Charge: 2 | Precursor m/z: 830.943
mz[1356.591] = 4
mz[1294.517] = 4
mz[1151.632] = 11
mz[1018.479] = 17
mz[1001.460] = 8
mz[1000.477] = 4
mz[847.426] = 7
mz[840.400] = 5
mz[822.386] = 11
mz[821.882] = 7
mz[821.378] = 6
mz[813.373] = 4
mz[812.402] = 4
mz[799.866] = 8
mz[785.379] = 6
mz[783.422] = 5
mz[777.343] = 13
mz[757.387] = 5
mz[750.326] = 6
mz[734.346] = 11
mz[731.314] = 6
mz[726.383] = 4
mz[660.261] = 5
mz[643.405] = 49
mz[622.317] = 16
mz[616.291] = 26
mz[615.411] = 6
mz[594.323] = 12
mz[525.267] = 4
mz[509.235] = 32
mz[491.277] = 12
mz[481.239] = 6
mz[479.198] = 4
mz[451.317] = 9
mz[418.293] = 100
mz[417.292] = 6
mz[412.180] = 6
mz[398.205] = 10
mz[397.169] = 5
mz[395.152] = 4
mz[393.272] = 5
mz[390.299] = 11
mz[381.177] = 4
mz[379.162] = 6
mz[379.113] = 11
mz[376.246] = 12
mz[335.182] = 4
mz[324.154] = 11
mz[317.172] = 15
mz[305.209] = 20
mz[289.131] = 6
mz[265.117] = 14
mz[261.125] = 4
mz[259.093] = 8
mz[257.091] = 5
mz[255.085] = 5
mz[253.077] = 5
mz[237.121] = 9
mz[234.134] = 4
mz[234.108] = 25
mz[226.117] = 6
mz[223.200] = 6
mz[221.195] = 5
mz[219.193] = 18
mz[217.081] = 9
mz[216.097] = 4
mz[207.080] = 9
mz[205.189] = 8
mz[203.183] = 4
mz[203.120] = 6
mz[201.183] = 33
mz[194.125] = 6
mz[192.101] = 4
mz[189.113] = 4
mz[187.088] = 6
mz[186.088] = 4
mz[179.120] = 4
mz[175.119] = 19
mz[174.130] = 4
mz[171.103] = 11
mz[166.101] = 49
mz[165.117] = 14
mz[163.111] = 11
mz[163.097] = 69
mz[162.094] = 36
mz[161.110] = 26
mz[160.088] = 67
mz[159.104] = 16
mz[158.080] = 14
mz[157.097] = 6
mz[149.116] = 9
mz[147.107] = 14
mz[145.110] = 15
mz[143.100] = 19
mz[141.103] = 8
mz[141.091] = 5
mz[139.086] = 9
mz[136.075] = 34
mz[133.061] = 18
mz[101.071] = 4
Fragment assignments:
133.061  y1
234.108  y2
397.169  y3
1018.479  y9
418.293  b1
643.405  b3
1151.632  b8
216.097  y2-H2O
217.081  y2-NH3
379.162  y3-H2O
1000.477  y9-H2O
1001.460  y9-NH3
390.299  a1
615.411  a3
324.154  PPE internal
381.177  PPEG internal
412.180  PEGQ internal
509.235  PPEGQ internal
525.267  PEGQI internal
622.317  PPEGQI internal
101.071  imm Q
136.075  imm Y
305.209  intact tag
First choice: [iTRAQ8plex]-LPQPPEGQIYTN (firm, 99%)
PTMs: an iTRAQ 8-plex tag on the N-terminus | Explained intensity: 32%

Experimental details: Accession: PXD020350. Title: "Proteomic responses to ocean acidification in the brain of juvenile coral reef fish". The sample was taken from Acanthochromis polyacanthus. Sample conditions: material: whole brain; time: juvenile, 5 weeks old; extract: protein, tryptic peptides, SCX fractionated; mixed channels: control and elevated CO2 (short-term, long-term, inter-generational) for sensitive and tolerant parental phenotypes. The protease here was trypsin. What were the spectra measured on? Q Exactive HF.